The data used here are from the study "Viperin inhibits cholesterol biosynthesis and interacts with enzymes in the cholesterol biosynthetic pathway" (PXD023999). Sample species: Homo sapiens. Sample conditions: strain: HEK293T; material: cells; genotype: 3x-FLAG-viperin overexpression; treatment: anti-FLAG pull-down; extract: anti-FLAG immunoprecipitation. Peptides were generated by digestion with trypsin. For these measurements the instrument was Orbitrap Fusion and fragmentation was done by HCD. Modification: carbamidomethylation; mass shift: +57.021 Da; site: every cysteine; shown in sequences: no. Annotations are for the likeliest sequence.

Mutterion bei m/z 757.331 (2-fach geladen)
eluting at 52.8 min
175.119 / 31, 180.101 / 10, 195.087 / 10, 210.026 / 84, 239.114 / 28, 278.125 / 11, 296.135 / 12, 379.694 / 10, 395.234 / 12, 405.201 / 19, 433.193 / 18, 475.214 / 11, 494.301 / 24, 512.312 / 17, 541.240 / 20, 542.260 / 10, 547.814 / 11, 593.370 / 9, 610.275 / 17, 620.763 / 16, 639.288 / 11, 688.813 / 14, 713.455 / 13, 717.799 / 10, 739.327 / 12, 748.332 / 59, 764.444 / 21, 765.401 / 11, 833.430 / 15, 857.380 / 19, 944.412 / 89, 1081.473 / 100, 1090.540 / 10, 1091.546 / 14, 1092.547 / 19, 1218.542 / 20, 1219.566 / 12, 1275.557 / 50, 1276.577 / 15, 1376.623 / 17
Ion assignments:
* 175.119 = y_1 +R
* 857.380 = y_6
* 944.412 = y_7 +S
* 1081.473 = y_8 +H
* 541.240 = y_8^2
* 1218.542 = y_9 +H
* 1275.557 = y_10 +G
* 239.114 = b_2 +HT
* 296.135 = b_3 +G
* 433.193 = b_4 +H
* 475.214 = y_3-NH3
* 278.125 = b_3-H2O
* 405.201 = a_4
* 748.332 = precursor-H2O^2
* 195.087 = GH internal
Best candidate: HTGHHSSMFWMR (99%)
Mods: none; Intensity explained: 55%; Cleavages seen: 6 of 11; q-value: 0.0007; Protein match: Protein arginine N-methyltransferase 5 (PRMT5, O14744); Organism: Homo sapiens; Precursor neutral mass: 1512.647 Da